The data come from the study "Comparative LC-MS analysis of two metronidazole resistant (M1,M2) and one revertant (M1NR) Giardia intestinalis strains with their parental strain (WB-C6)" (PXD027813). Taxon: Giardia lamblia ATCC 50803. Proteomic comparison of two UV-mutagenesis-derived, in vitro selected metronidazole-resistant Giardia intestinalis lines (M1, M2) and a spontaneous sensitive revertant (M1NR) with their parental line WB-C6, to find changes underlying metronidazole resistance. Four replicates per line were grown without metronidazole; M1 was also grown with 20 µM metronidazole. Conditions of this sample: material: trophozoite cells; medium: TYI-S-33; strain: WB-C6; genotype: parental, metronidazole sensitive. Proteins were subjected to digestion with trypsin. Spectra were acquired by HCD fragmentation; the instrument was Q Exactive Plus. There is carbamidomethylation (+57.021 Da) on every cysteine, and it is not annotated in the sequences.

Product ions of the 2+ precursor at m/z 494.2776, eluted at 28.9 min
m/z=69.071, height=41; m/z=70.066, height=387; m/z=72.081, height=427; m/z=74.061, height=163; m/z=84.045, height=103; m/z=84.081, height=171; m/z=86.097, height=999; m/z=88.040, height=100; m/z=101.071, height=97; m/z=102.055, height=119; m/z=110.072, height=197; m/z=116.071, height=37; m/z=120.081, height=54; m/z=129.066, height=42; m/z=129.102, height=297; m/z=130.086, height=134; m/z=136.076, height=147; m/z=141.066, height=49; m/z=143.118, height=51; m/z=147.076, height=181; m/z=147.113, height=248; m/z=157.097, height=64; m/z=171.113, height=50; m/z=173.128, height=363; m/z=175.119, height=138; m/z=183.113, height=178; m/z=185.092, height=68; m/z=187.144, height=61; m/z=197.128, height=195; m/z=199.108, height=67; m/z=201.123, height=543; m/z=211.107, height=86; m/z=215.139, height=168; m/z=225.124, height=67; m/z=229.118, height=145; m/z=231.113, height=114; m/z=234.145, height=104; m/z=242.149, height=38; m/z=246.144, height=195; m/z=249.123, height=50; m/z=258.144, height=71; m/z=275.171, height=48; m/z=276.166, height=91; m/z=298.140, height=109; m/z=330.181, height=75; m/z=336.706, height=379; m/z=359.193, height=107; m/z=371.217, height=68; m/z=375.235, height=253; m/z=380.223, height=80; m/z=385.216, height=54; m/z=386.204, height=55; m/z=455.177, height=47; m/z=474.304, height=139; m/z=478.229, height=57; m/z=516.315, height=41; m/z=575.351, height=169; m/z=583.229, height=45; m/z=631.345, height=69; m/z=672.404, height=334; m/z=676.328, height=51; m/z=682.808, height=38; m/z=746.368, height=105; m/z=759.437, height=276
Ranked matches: {"EVSPTVVTR": "99%"}
Molecular formula: C42H74N12O15
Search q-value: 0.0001
Protein: FAD-dependent glycerol-3-phosphate dehydrogenase (GL50803_0016125, A8BBJ1)
Residues: 990-998
Organism: Giardia intestinalis
Ion assignments:
ion	m/z
y1	175.119
y2	276.166
y3	375.235
y4	474.304
y5	575.351
y6	672.404
y6(2+)	336.706
y7	759.437
y7(2+)	380.223
b2	229.118
y7-H2O(2+)	371.217
b2-H2O	211.107
b3-H2O	298.140
a1	102.055
a2	201.123
immonium P	70.066
immonium V	72.081
immonium T	74.061
immonium E-H2O	84.045